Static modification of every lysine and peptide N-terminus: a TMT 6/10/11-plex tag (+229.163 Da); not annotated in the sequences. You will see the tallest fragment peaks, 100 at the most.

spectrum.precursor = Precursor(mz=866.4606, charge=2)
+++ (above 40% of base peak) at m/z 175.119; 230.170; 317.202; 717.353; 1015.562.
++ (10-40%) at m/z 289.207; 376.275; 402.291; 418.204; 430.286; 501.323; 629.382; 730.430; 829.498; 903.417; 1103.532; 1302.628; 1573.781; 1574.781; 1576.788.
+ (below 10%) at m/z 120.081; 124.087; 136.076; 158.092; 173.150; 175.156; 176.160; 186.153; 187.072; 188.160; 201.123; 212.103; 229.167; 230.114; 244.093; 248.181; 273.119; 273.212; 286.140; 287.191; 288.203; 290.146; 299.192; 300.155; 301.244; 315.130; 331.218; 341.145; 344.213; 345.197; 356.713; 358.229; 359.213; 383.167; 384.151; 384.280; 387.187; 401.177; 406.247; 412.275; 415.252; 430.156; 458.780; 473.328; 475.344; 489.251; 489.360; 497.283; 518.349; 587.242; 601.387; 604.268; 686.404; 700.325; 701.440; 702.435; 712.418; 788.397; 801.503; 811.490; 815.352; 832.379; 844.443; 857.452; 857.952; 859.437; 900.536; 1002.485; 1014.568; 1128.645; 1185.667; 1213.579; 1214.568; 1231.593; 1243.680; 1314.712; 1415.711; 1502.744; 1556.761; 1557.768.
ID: SIAQTVADLGEQDR
Reliability: 0.99
Mods: only the fixed ones
Precursor mass error: +3.7 ppm
Matched intensity: 75%
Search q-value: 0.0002
Measured neutral mass: 1730.907 Da
Order not shown by the fragments: none
Peak identities:
158.092,y1-NH3
175.119,y1
187.072,internal AD
201.123,internal TV
212.103,internal QT-H2O
230.114,internal QT
230.170,intact tag
244.093,internal QD
273.119,y2-NH3
286.140,internal VAD
289.207,a1
290.146,y2
300.155,internal ADL
315.130,internal GEQ
317.202,b1
387.187,internal TVAD
401.177,y3-NH3
402.291,a2
412.275,b2-H2O
418.204,y3
430.156,internal GEQD
430.286,b2
473.328,a3
501.323,b3
587.242,y5-NH3
601.387,a4
604.268,y5
629.382,b4
700.325,y6-NH3
702.435,a5
712.418,b5-H2O
717.353,y6
730.430,b5
801.503,a6
811.490,b6-H2O
815.352,y7-NH3
829.498,b6
832.379,y7
857.452,precursor-H2O++
857.952,precursor-NH3++
900.536,b7
903.417,y8
1002.485,y9
1015.562,b8
1103.532,y10
1128.645,b9
1185.667,b10
1213.579,y11-H2O
1214.568,y11-NH3
1231.593,y11
1302.628,y12
1314.712,b11
1415.711,y13

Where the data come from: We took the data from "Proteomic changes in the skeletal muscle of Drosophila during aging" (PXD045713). The sample was prepared from Drosophila melanogaster. Sample conditions: run type: fraction series; strain: w1118; material: thorax (skeletal muscle), male; mixed conditions: age 1 week and 8 weeks; fraction: 14. Proteolysis was carried out with trypsin. The spectra come from Orbitrap Fusion, and fragmentation was by HCD.